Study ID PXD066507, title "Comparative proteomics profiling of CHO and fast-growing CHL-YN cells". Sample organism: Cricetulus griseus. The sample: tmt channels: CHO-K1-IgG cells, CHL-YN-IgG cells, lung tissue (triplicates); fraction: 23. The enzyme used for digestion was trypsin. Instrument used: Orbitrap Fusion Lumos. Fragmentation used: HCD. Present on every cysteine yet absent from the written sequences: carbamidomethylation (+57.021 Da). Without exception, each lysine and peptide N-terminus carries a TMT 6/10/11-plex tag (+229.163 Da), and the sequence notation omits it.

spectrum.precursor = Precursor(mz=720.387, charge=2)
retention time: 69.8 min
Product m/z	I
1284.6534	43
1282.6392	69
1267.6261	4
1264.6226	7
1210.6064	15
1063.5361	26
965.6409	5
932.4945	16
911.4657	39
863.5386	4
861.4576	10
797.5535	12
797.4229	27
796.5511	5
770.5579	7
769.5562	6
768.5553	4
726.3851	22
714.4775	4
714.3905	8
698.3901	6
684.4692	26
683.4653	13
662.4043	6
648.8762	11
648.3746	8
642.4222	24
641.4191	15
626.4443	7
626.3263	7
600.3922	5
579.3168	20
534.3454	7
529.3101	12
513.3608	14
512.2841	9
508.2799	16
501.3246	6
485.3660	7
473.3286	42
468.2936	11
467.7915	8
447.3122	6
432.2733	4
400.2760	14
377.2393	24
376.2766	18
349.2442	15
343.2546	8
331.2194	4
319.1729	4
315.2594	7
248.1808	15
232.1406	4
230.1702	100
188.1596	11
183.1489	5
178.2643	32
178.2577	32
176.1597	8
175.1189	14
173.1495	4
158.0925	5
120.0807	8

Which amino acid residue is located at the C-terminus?
R (arginine).

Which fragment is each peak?
* 120.0807 = imm(F)
* 158.0925 = y1-NH3
* 175.1189 = y1
* 230.1702 = cleaved tag
* 232.1406 = y2
* 319.1729 = y3
* 349.2442 = a1
* 377.2393 = b1
* 508.2799 = b2
* 512.2841 = y5-NH3
* 529.3101 = y5
* 579.3168 = b3
* 626.3263 = y6-NH3
* 698.3901 = a4
* 714.3905 = y7
* 726.3851 = b4
* 797.4229 = b5
* 861.4576 = y8
* 911.4657 = b6
* 932.4945 = y9
* 1063.5361 = y10

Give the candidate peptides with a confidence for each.
1. FMAFANPLSGR | secure
Probably mixed in: LGLLGLPAPK (2+, m/z 718.98): y1 376.2766, b2 400.2760, y2 473.3286, b3 513.3608, b4 626.4443, y4 641.4191, b5 683.4653, b6 796.5511